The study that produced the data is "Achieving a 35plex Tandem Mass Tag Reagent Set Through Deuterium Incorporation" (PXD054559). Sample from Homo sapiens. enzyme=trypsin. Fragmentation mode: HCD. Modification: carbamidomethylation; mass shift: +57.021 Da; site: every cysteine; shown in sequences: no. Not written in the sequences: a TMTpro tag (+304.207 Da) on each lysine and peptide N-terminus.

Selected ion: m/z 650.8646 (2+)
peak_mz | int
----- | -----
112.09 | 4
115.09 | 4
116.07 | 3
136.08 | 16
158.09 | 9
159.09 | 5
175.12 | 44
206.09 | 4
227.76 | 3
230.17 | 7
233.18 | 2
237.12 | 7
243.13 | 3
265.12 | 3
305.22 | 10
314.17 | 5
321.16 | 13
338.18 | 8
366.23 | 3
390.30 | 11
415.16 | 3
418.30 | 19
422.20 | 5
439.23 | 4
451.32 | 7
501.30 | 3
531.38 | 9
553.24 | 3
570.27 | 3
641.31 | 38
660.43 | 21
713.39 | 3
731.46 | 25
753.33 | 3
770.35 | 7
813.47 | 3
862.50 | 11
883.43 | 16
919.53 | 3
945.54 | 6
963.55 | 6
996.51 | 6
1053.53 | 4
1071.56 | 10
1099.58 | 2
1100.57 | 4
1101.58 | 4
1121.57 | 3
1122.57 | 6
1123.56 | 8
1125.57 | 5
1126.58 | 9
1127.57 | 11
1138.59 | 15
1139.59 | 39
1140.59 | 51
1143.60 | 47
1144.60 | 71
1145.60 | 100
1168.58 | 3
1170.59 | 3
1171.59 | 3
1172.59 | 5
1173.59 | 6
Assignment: LIEAMTYR
Confidence in the match: high, 99%
Modifications: only the fixed ones
Theoretical neutral mass: 1299.7181 Da
Error: -2.7 ppm
Matched intensity: 38%
Bond coverage: 7 of 7
From protein: 2-oxoisovalerate dehydrogenase subunit alpha, mitochondrial (BCKDHA, P12694)
Residues: 325-332
Observed mass: 1299.715 Da
Specificity: one end was not made by the enzyme
Order not shown by the fragments: none
Fragment assignments: 175.12 y1; 641.31 y5; 731.46 b4; 660.43 b3; 418.30 b1; 883.43 y7; 136.08 imm. Y; 321.16 y5²⁺; 862.50 b5; 390.30 a1; 305.22 whole tag; 158.09 y1-NH3; 531.38 b2; 338.18 y2; 770.35 y6; 963.55 b6; 945.54 b6-H2O; 314.17 int IEA; 422.20 y3-NH3; 112.09 imm. R-NH3; 439.23 y3; 553.24 y4-NH3; 570.27 y4; 753.33 y6-NH3